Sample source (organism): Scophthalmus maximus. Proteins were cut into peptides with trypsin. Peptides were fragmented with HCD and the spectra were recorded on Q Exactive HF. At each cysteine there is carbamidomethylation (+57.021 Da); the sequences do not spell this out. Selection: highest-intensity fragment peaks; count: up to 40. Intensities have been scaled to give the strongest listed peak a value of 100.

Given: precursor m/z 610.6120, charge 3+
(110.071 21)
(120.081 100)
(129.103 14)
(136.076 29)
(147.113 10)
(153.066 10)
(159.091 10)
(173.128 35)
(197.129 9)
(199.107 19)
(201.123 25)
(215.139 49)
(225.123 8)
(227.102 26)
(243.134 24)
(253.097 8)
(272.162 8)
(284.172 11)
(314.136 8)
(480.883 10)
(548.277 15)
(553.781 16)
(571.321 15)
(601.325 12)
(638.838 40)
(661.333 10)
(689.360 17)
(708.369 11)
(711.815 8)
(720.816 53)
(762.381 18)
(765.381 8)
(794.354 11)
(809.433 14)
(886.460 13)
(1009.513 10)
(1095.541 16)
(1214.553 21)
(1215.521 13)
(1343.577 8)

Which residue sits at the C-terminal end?
Lysine, written K.

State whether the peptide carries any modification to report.
No modification to report.

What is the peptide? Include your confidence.
- ELFPESDSYTDVYHK: very strong, 99%

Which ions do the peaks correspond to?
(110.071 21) Imm-H
(120.081 100) Imm-F
(129.103 14) y_1-H2O
(136.076 29) Imm-Y
(147.113 10) y_1
(153.066 10) unknown
(159.091 10) unknown
(173.128 35) unknown
(197.129 9) unknown
(199.107 19) internal PE-CO
(201.123 25) unknown
(215.139 49) a_2
(225.123 8) b_2-H2O
(227.102 26) internal PE
(243.134 24) b_2
(253.097 8) unknown
(272.162 8) unknown
(284.172 11) y_2
(314.136 8) internal PES
(480.883 10) y_12+++
(548.277 15) unknown
(553.781 16) unknown
(571.321 15) unknown
(601.325 12) unknown
(638.838 40) unknown
(661.333 10) y_5
(689.360 17) unknown
(708.369 11) unknown
(711.815 8) y_12-H2O++
(720.816 53) y_12++
(762.381 18) y_6
(765.381 8) unknown
(794.354 11) y_13++
(809.433 14) unknown
(886.460 13) unknown
(1009.513 10) unknown
(1095.541 16) unknown
(1214.553 21) unknown
(1215.521 13) unknown
(1343.577 8) y_11